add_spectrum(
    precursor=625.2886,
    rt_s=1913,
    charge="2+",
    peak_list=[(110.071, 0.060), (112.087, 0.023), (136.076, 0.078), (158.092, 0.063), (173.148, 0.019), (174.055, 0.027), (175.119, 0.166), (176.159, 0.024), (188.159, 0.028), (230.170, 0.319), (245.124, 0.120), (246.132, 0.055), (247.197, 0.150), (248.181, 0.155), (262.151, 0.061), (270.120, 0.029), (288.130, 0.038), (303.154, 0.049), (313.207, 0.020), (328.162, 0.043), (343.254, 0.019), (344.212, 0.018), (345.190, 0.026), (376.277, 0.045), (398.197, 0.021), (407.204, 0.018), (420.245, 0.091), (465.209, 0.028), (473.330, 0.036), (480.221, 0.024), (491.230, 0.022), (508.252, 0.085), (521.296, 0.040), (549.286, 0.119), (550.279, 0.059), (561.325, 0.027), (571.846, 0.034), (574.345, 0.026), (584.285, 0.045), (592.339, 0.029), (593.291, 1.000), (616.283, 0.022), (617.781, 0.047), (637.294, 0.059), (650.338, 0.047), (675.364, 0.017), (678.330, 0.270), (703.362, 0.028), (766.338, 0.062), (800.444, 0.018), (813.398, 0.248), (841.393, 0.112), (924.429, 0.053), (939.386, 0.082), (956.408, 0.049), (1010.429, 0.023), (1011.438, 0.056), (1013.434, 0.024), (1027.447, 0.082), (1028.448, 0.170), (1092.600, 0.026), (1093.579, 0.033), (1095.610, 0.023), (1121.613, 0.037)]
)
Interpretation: [TMT6plex]-W[Trp->Kynurenin]EEYM[Oxidation]SR, probability 0.90
Chemical formula: C51[13C]4H81N12[15N]O18S; Monoisotopic mass: 1248.5648 Da; Share of listed intensity explained: 62%; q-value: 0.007; Source protein: RNA helicase aquarius (Aqr, Q8CFQ3); Location: 944-950
Labelled peaks: 175.12 y1, 262.15 y2, 420.25 b1, 549.29 b2, 678.33 b3, 841.39 b4, 158.09 y1-17, 245.12 y2-17, 345.19 y3-64, 508.25 y4-64, 637.29 y5-64, 766.34 y6-64, 924.43 b5-64, 521.30 a2, 650.34 a3, 813.40 a4, 593.29 precursor-64^2, 616.28 precursor-18^2, 112.09 R-17 immonium, 136.08 Y immonium, 230.17 cleaved tag

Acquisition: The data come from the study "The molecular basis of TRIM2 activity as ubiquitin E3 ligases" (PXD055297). Species in the dataset: Homo sapiens and Mus musculus. Experimental condition: method: TMT isobaric labelling, high pH reversed-phase fractionation, nanoLC-MS/MS DDA; fraction: fraction 10. The peptides come from proteins digested with trypsin. Dissociation method: HCD.